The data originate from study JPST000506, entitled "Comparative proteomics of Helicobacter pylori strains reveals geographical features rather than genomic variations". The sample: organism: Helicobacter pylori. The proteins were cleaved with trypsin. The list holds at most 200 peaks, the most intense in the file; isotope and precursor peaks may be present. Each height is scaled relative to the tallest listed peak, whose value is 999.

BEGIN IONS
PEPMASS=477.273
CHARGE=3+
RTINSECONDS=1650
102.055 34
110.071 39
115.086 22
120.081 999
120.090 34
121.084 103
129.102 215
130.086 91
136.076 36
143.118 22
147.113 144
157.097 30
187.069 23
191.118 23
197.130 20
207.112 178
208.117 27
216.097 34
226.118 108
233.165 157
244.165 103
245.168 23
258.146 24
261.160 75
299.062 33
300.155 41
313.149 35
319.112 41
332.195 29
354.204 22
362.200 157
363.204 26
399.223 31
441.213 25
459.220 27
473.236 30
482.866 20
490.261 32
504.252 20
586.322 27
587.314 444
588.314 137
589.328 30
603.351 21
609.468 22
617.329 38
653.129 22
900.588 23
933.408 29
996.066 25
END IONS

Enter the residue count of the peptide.
13 residues in total.

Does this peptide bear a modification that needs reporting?
No, none.

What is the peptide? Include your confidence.
VGELFALIPQSQK (confidence 0.99)

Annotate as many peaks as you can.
[(147.113, "y1"), (362.200, "y3"), (490.261, "y4"), (587.314, "y5"), (157.097, "b2"), (399.223, "b4"), (617.329, "b6"), (130.086, "y1-17"), (473.236, "y4-17"), (129.102, "a2"), (258.146, "a3"), (589.328, "a6"), (187.069, "int. GE"), (216.097, "int. QS"), (226.118, "int. PQ"), (233.165, "int. LF-28"), (261.160, "int. LF"), (300.155, "int. GEL"), (313.149, "int. PQS"), (332.195, "int. LFA"), (441.213, "int. PQSQ"), (102.055, "imm(E)"), (120.081, "imm(F)"), (121.084, "imm(F) isotope"), (363.204, "y3 isotope"), (588.314, "y5 isotope")]

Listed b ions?
b2, b4 and b6.

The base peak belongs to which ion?
m/z 120.081 is labelled imm(F), which refers to the immonium ion of phenylalanine.

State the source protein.
Lipoprotein (HK440_01365, A0AAE7ANC5, Helicobacter pylori), residues 233 to 245; number of other genes with the same peptide: 15.